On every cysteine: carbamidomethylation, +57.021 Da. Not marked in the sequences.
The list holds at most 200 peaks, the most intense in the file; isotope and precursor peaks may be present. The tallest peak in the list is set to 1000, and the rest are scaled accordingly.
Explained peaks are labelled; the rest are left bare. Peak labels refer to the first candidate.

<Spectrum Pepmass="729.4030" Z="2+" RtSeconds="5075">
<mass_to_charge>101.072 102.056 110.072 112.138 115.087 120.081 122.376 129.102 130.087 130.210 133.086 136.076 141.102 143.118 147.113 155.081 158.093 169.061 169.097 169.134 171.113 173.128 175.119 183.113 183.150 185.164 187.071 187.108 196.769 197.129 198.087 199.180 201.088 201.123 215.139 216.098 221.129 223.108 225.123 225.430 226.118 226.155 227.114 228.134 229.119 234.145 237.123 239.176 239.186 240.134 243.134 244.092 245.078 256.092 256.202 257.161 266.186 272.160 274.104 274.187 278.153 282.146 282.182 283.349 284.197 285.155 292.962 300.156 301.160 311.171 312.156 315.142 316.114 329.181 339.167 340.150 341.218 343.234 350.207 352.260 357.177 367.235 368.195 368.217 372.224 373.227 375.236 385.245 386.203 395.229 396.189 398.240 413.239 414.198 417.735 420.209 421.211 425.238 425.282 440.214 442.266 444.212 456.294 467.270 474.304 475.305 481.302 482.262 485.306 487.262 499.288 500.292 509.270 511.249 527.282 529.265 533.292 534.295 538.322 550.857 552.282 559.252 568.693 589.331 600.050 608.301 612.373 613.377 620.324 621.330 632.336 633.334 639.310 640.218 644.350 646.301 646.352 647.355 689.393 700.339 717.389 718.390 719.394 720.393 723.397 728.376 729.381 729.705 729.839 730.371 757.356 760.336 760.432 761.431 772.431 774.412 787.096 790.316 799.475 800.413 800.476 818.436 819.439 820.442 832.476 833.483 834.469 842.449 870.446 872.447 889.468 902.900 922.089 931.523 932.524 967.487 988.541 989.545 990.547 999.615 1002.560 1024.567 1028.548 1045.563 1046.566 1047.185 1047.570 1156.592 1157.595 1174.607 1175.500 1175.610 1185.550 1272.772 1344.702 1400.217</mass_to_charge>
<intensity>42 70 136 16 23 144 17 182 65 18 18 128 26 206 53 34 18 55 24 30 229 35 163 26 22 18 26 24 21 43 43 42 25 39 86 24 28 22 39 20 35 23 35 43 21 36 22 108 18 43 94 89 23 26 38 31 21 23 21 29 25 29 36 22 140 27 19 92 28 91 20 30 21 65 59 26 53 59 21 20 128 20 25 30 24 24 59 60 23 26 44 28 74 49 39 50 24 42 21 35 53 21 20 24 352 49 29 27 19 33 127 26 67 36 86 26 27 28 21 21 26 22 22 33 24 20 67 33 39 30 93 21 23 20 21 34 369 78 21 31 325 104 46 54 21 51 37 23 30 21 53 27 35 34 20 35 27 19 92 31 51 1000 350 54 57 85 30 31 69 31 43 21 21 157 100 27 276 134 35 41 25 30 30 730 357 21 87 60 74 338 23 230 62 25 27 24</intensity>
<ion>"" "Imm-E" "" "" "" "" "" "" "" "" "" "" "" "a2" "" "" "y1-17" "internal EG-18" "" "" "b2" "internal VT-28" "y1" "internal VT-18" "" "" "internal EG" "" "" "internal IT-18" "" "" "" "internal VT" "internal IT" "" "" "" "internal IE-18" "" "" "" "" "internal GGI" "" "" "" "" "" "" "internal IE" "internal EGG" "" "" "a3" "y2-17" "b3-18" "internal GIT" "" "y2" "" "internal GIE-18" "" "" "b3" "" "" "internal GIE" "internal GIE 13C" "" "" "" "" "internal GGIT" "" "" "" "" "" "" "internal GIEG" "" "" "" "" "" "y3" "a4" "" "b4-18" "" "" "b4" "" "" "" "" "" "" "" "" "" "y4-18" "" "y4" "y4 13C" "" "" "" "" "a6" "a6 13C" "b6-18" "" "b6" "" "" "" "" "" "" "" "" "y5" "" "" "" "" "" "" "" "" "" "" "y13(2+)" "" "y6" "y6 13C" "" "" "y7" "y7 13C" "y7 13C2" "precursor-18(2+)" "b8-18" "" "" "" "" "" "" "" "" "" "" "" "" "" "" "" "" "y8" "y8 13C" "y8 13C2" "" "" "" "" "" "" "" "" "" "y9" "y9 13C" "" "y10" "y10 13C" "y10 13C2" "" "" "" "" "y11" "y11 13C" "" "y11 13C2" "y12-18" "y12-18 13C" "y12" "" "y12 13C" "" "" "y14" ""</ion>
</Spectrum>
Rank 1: LGIEGGITAGDVTVR
Conf.: 0.99
Molecular formula: C62H108N18O22 | Error: +2.0 ppm | Intensity explained: 62% | Backbone bonds with an ion: 14 of 14 | Taxon: Dicentrarchus labrax | Neutral mass: 1456.791 Da | Order taken from the database: none

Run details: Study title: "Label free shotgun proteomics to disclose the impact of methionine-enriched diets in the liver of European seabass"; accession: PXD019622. The sample was sourced from Dicentrarchus labrax. Sample details: material: liver; time: 85 days of feeding. Proteins were subjected to digestion with trypsin. Tandem mass spectra were obtained on Q Exactive.